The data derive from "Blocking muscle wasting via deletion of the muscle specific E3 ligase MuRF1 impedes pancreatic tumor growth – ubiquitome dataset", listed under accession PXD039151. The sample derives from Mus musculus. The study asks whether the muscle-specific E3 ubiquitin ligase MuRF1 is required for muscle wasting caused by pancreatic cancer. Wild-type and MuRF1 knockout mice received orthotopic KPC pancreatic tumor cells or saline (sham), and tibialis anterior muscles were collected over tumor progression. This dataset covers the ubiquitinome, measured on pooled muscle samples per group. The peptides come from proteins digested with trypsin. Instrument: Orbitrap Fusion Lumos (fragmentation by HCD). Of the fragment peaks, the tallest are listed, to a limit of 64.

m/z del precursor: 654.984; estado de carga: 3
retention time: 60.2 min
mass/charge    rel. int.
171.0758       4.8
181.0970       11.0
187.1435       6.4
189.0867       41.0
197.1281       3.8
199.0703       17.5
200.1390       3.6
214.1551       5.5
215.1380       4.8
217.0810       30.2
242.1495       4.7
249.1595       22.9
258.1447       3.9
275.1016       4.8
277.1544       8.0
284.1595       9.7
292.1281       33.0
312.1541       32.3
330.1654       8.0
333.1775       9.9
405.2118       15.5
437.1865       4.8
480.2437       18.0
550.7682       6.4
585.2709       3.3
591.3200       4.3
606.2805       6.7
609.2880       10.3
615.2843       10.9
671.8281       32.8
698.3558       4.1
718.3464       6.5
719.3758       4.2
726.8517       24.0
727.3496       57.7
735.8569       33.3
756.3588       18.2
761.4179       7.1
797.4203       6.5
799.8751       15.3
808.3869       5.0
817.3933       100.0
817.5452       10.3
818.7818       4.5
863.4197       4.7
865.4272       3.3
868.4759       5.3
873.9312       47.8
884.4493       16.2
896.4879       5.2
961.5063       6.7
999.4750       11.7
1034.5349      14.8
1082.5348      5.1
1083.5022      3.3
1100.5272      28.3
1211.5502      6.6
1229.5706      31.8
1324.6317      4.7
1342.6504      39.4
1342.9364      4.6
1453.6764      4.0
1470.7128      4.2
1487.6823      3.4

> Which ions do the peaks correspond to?
333.1775 (y3 +GEK); 480.2437 (y4 +F); 609.2880 (y5 +E); 756.3588 (y6 +F); 884.4493 (y7 +K); 999.4750 (y8 +D); 1100.5272 (y9 +T); 550.7682 (y9(2+)); 1229.5706 (y10 +E); 615.2843 (y10(2+)); 1342.6504 (y11 +L); 671.8281 (y11(2+)); 1470.7128 (y12 +Q); 735.8569 (y12(2+)); 817.3933 (y13(2+) +Y); 873.9312 (y14(2+) +L); 217.0810 (b2 +DT); 330.1654 (b3 +L); 863.4197 (b7); 258.1447 (y2-H2O); 1083.5022 (y9-NH3); 1211.5502 (y10-H2O); 606.2805 (y10-H2O(2+)); 1324.6317 (y11-H2O); 1453.6764 (y12-NH3); 726.8517 (y12-H2O(2+)); 727.3496 (y12-NH3(2+)); 808.3869 (y13-H2O(2+)); 865.4272 (y14-NH3(2+)); 199.0703 (b2-H2O); 312.1541 (b3-H2O); 189.0867 (a2); 187.1435 (int TL-CO); 197.1281 (int TL-H2O); 214.1551 (int QL-CO); 215.1380 (int TL); 242.1495 (int QL); 249.1595 (int LY-CO); 277.1544 (int LY); 292.1281 (int YQ); 405.2118 (int LYQ)

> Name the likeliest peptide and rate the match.
1. DTLYQLETDKFEFGEK	99%

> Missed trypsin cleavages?
The enzyme failed to cut after K10, giving a count of 1.